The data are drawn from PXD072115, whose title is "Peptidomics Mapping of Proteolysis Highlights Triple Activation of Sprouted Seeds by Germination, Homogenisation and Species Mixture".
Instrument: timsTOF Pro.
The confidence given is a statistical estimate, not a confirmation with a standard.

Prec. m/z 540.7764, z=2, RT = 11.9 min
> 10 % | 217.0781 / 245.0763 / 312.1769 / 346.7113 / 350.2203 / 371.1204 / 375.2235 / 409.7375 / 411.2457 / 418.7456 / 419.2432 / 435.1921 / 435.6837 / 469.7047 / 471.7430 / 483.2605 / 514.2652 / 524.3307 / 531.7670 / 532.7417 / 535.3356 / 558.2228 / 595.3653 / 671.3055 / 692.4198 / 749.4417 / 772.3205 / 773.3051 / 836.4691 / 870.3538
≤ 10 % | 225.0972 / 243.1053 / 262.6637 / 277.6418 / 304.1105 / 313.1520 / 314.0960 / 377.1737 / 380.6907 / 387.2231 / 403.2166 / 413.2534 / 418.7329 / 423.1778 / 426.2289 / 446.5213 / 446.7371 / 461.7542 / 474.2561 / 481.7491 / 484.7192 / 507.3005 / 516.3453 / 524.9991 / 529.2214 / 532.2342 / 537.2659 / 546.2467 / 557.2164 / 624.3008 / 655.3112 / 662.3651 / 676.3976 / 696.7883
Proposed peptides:
- DESGPAIVHR - 0.99
Mods: none | Theoretical neutral mass: 1079.5360 Da | Precursor mass error: +2.1 ppm | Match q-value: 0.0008 | Residues whose order the peaks leave open: H9-R10
Peak assignments:
692.4198 y6
411.2457 y3
836.4691 y8
595.3653 y5
312.1769 y2
346.7113 y6^2
749.4417 y7
245.0763 b2
531.7670 p-H2O^2
375.2235 y7^2
524.3307 y4
371.1204 b4-H2O
409.7375 y8-H2O^2
483.2605 y9^2
418.7456 y8^2
350.2203 int IVH
217.0781 a2
557.2164 b6
474.2561 y9-H2O^2
507.3005 y4-NH3
313.1520 int SGPA
529.2214 a6
304.1105 a3
314.0960 b3-H2O